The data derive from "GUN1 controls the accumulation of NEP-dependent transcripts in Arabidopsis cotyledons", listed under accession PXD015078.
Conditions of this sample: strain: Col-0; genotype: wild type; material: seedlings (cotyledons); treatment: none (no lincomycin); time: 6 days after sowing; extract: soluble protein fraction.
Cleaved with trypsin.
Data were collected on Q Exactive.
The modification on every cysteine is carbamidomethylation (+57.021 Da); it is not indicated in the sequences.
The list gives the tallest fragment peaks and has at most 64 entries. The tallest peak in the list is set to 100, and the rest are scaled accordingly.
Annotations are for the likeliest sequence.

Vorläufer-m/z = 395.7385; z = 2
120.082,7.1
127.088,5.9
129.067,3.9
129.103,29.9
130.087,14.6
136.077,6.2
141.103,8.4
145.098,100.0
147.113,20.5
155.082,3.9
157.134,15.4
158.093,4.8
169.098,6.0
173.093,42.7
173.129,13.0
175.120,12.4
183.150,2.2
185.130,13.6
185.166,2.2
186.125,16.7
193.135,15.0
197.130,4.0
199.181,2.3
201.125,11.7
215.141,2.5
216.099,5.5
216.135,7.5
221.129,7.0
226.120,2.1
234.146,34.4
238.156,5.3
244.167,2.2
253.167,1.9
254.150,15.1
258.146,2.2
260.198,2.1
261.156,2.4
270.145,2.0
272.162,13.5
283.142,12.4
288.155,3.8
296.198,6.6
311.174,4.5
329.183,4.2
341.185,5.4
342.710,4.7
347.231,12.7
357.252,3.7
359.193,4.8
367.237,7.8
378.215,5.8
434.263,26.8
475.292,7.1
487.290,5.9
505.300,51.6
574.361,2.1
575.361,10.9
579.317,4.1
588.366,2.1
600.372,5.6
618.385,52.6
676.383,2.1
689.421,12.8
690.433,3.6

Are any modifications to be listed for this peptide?
No modifications to list.

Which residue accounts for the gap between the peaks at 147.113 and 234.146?
The spacing of 87.033 matches serine (S), whose residue mass is 87.032.

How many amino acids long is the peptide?
Length: 8 residues.

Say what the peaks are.
129.103 = y1-H2O; 130.087 = y1-NH3; 145.098 = a2; 147.113 = y1; 155.082 = b2-H2O; 157.134 = internal-AI-CO; 173.093 = b2; 173.129 = internal-SL-CO; 185.130 = internal-AI; 201.125 = internal-SL; 216.135 = y2-H2O; 234.146 = y2; 254.150 = internal-IAS-H2O; 270.145 = internal-SLS-H2O; 272.162 = internal-IAS; 288.155 = internal-SLS; 347.231 = y3; 359.193 = internal-ASLS; 434.263 = y4; 487.290 = y5-H2O; 505.300 = y5; 600.372 = y6-H2O; 618.385 = y6; 689.421 = y7

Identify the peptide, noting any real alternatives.
TAIASLSK
Chance of being right: 99%

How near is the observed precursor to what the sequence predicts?
Against the calculated m/z of 395.7371, the error is +3.6 ppm.

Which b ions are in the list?
b2.